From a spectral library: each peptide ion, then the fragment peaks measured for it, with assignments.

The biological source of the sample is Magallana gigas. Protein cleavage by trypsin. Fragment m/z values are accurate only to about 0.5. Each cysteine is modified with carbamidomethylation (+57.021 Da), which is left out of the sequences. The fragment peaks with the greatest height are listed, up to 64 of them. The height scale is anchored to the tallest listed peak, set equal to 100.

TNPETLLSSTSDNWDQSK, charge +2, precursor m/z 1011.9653
477.31 → 12 <y4>
621.32 → 7
638.25 → 10 <b6-H2O>
639.31 → 6
663.37 → 9 <y5>
734.44 → 6
751.44 → 17 <b7-H2O>
752.44 → 11
753.38 → 5
769.52 → 17 <b7>
777.44 → 8 <y6>
792.41 → 7
838.46 → 8 <b8-H2O>
856.54 → 9 <b8>
857.56 → 6 <b8 M+1>
886.65 → 9
892.38 → 12 <y7>
893.47 → 9
895.67 → 24 <y16-H2O(2+)>
896.47 → 9
904.57 → 100 <y16(2+)>
905.62 → 7
919.50 → 7
920.56 → 5
925.75 → 8
943.79 → 9
946.07 → 6
957.68 → 7
962.19 → 5
968.50 → 6
972.48 → 7
976.06 → 7
976.98 → 10
978.37 → 6
979.38 → 32 <y8>
980.35 → 8 <y8 M+1>
981.30 → 8
985.76 → 6
993.76 → 35
994.54 → 28
995.56 → 6
999.02 → 8
1002.30 → 6
1003.11 → 6
1056.96 → 7
1080.50 → 22 <y9>
1081.54 → 9 <y9 M+1>
1104.50 → 9
1114.42 → 7
1167.56 → 30 <y10>
1168.53 → 14 <y10 M+1>
1177.32 → 6
1236.57 → 7 <y11-H2O>
1250.80 → 7
1251.68 → 10
1252.53 → 5
1254.48 → 70 <y11>
1255.50 → 22 <y11 M+1>
1366.64 → 7
1367.61 → 27 <y12>
1368.58 → 11 <y12 M+1>
1465.74 → 6
1466.75 → 9
1546.79 → 10 <b14>
Posterior probability: 0.99

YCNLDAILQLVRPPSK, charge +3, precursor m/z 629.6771
307.15 → 4
324.16 → 9 <b2>
428.28 → 8 <y4>
438.26 → 3 <b3>
482.33 → 2
515.44 → 2
516.40 → 2
519.41 → 5 <y9(2+)>
523.05 → 2
532.01 → 3
551.28 → 2 <b4>
558.19 → 2
569.37 → 2
575.76 → 9 <y10(2+) or y15(3+)>
580.28 → 3
580.90 → 3
584.29 → 5 <y5>
585.30 → 4
586.29 → 2
587.34 → 3
592.55 → 3
594.32 → 2
601.32 → 2
602.51 → 3
603.53 → 2
607.60 → 3
611.50 → 11 <y11(2+)>
612.27 → 8
613.20 → 5
617.62 → 5
618.48 → 9
620.51 → 12
621.39 → 4
666.14 → 3 <b5>
669.06 → 19 <y12(2+)>
669.99 → 5
683.39 → 6 <y6>
684.36 → 2 <y6 M+1>
689.19 → 2
721.61 → 3
725.57 → 14 <y13(2+)>
726.42 → 2
730.55 → 4 <b12(2+)>
737.40 → 2 <b6>
763.78 → 2
774.16 → 5
782.67 → 100 <y14(2+)>
783.58 → 28
796.46 → 4 <y7>
797.57 → 3
833.39 → 2 <b7-NH3>
834.47 → 2
850.53 → 4 <b7>
851.55 → 3 <b7 M+1>
854.15 → 3
859.45 → 2
862.65 → 20 <y15(2+)>
863.56 → 8
868.04 → 5
868.98 → 2
888.43 → 2
924.49 → 2 <y8>
1006.48 → 2
1136.69 → 3
Posterior probability: 0.99

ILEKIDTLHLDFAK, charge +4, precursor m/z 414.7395
199.18 → 6 <a2>
227.19 → 4 <b2>
297.50 → 1
314.36 → 1
327.04 → 1
355.34 → 2
365.50 → 2
391.76 → 1
396.27 → 1
397.35 → 2
434.46 → 1
471.52 → 52 <y12-H2O(3+)>
472.72 → 4
477.51 → 59 <y12(3+)>
478.43 → 2
509.22 → 2
515.21 → 100 <y13(3+)>
516.19 → 2
530.47 → 2
532.45 → 2
587.01 → 2
651.23 → 3 <y11(2+)>
720.02 → 1
Posterior probability: 0.99